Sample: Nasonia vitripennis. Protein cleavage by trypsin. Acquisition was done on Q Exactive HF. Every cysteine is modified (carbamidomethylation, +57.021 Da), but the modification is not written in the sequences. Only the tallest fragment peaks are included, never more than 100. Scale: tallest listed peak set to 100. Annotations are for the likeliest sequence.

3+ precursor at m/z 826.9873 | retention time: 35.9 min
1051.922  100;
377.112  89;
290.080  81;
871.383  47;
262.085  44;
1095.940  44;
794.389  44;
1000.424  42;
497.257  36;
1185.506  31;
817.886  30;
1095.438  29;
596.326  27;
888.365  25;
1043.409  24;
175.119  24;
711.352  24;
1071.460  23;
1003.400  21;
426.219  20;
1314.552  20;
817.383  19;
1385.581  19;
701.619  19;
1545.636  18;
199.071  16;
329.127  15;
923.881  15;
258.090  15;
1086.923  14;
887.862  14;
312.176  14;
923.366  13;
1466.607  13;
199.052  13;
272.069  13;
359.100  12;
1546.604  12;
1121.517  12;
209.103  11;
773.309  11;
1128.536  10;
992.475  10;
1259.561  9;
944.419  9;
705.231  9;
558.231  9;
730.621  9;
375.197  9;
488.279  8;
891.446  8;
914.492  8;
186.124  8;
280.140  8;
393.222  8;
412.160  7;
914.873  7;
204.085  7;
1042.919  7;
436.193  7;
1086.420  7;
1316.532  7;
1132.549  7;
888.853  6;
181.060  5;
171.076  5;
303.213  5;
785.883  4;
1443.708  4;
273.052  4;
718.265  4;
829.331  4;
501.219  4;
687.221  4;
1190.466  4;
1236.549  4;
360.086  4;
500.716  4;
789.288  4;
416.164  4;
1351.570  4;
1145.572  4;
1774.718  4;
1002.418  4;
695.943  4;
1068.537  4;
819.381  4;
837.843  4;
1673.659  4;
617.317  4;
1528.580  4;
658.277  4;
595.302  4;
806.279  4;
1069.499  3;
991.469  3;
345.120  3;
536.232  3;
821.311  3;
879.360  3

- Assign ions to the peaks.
  175.12 [y1], 312.18 [y2], 426.22 [y3], 497.26 [y4], 596.33 [y5], 711.35 [y6], 871.38 [y7], 436.19 [y7^2+], 1000.42 [y8], 500.72 [y8^2+], 1071.46 [y9], 536.23 [y9^2+], 1185.51 [y10], 1314.55 [y11], 1385.58 [y12], 773.31 [y13^2+], 1673.66 [y14], 1774.72 [y15], 887.86 [y15^2+], 1003.40 [y17^2+], 1051.92 [y18^2+], 701.62 [y18^3+], 1095.44 [y19^2+], 290.08 [b2], 377.11 [b3], 705.23 [b6], 806.28 [b7], 1528.58 [y13-NH3], 914.87 [y16-NH3^2+], 1042.92 [y18-H2O^2+], 1043.41 [y18-NH3^2+], 1086.92 [y19-NH3^2+], 272.07 [b2-H2O], 359.10 [b3-H2O], 687.22 [b6-H2O], 262.09 [a2], 821.31 [prec-NH3^3+], 258.09 [int(PC)], 329.13 [int(PCA)], 345.12 [int(SPC)], 558.23 [int(PCATQ)], 718.27 [int(PCATQC)], 501.22 [y8^2+ isotope], 888.37 [y15^2+ isotope], 1095.94 [y19^2+ isotope]

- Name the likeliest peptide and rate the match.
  {"CESPCATQCAENAECDVANHR": "secure, 99%"}